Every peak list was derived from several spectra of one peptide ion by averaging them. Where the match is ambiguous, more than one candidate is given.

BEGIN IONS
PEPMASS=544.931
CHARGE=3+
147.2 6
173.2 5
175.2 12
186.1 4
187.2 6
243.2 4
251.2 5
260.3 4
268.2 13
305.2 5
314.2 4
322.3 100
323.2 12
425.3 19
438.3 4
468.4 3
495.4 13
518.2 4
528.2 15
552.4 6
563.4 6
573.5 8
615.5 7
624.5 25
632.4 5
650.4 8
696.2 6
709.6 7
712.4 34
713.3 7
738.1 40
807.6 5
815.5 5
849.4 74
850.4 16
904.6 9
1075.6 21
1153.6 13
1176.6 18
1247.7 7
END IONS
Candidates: {"SAGGLATLLHC[Carbamidomethyl]DDFR": 0.99}
Mods: carbamidomethylation on C11 | Elemental formula: C69H109N21O23S | Theoretical neutral mass: 1631.7726 Da | Matched intensity: 70%
Annotated peaks:
- y1, 175.2
- y2-NH3, 305.2
- y2, 322.3
- y6++, 425.3
- y4, 552.4
- y10-H2O++, 615.5
- y10++, 624.5
- y12++, 709.6
- y5, 712.4
- y5 13C, 713.3
- y13++, 738.1
- y6, 849.4
- y6 13C, 850.4
- y8, 1075.6
- y9, 1176.6
- y10, 1247.7

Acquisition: The sample is from Zea mays. Fragmentation technique: HCD. MS2 resolution: low (0.5 m/z tolerance).